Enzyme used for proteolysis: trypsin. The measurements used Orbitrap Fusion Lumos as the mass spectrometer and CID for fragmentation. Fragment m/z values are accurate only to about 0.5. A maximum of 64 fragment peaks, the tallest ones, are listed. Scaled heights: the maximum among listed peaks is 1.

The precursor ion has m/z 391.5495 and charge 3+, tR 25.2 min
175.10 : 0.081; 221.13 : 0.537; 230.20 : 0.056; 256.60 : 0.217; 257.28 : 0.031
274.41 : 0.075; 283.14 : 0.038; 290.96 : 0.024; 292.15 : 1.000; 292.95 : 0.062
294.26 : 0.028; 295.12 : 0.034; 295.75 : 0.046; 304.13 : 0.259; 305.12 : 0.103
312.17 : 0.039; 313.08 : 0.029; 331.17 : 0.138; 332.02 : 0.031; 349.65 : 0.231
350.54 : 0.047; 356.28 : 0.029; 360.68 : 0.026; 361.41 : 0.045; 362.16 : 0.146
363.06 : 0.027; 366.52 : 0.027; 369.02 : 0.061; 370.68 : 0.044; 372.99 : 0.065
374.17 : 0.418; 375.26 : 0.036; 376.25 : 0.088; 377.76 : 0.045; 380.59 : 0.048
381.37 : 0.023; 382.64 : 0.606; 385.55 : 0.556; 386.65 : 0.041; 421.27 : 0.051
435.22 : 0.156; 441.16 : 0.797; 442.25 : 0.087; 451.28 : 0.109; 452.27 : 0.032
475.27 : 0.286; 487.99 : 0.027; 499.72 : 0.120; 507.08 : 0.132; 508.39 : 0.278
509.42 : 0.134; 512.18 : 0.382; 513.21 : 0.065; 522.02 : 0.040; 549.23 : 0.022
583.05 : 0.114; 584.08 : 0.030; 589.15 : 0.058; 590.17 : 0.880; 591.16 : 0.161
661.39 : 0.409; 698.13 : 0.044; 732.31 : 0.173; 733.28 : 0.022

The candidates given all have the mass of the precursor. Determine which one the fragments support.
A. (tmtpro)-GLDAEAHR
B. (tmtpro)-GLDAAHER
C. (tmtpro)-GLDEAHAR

Choice B ((tmtpro)-GLDAAHER). Ion types: b and y; matched: 13 for A, 17 for B and 9 for C.

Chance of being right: 0.99
Explained peaks:
| m/z | ion |
|---|---|
| 175.10 | y(1) |
| 304.13 | y(2) |
| 441.16 | y(3) |
| 221.13 | y(3)^2 |
| 512.18 | y(4) |
| 256.60 | y(4)^2 |
| 292.15 | y(5)^2 |
| 349.65 | y(6)^2 |
| 362.16 | b(1) |
| 475.27 | b(2) |
| 590.17 | b(3) |
| 661.39 | b(4) |
| 331.17 | b(4)^2 |
| 732.31 | b(5) |
| 435.22 | b(6)^2 |
| 499.72 | b(7)^2 |
| 385.55 | parent-H2O^3 |
| 363.06 | b(1) iso1 |
| 442.25 | y(3) iso1 |
| 513.21 | y(4) iso1 |
| 591.16 | b(3) iso1 |
| 733.28 | b(5) iso1 |